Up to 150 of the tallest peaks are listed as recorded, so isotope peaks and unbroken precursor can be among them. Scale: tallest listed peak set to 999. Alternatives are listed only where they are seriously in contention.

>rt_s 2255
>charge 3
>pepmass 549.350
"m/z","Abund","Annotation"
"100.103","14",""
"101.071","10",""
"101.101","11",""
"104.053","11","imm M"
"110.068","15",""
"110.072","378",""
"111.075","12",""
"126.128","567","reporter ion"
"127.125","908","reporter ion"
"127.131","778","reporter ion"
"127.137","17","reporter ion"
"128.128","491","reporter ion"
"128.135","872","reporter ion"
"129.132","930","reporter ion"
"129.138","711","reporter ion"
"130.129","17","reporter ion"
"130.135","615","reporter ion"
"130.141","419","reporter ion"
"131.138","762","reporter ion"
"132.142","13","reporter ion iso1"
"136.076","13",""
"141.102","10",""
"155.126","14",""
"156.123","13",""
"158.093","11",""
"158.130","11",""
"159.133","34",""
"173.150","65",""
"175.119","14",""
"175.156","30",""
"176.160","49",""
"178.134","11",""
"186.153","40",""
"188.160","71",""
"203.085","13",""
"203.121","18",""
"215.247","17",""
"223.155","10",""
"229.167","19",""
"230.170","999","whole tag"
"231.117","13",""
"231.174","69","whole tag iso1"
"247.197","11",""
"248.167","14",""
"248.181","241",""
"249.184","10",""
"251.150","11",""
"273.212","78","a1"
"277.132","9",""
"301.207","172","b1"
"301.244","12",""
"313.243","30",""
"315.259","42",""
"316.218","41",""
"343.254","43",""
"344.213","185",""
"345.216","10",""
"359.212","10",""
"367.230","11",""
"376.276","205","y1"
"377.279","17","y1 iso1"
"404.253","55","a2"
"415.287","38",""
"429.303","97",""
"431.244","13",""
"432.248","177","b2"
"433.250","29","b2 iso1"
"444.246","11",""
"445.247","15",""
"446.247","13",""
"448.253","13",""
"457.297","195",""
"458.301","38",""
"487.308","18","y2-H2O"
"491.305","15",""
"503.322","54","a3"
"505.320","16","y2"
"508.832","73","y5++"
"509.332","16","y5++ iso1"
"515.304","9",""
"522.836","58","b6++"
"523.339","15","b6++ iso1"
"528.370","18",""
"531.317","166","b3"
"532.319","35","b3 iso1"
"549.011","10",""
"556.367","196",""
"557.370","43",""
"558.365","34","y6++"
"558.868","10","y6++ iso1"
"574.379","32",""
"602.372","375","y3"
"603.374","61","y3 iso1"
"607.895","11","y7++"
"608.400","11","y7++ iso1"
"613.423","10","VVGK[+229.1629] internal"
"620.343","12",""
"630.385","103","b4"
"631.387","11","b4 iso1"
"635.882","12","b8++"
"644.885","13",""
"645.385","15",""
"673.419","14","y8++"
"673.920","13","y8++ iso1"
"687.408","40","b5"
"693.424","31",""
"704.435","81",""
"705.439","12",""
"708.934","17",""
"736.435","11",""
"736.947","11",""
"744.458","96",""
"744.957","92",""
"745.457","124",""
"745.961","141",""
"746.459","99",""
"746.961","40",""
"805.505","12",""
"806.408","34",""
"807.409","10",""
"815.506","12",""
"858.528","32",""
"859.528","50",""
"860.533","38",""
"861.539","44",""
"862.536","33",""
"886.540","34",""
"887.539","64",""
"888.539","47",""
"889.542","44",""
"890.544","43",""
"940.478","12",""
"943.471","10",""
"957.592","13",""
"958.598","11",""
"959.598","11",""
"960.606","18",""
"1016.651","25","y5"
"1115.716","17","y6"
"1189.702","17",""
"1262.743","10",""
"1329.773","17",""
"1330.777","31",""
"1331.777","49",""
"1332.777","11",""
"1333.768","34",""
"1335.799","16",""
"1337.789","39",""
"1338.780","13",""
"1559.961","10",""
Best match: [+229.1629]-AMVVGK[+229.1629]PEK[+229.1629]
Chance of being right: 99%
Molecular formula: C66[13C]12H135N14[15N]3O18S | Cleavages seen: 8 of 8 | Protein's organism: Mus musculus | Observed mass: 1645.028 Da | Residues whose order the peaks leave open: none

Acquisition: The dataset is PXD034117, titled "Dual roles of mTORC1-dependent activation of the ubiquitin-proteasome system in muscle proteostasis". The sample was obtained from Mus musculus. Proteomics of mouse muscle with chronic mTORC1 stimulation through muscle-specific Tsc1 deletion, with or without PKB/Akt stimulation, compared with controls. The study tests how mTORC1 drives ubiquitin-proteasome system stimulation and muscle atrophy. Experimental condition: material: skeletal muscle. Digested with trypsin. Source instrument: Q Exactive HF.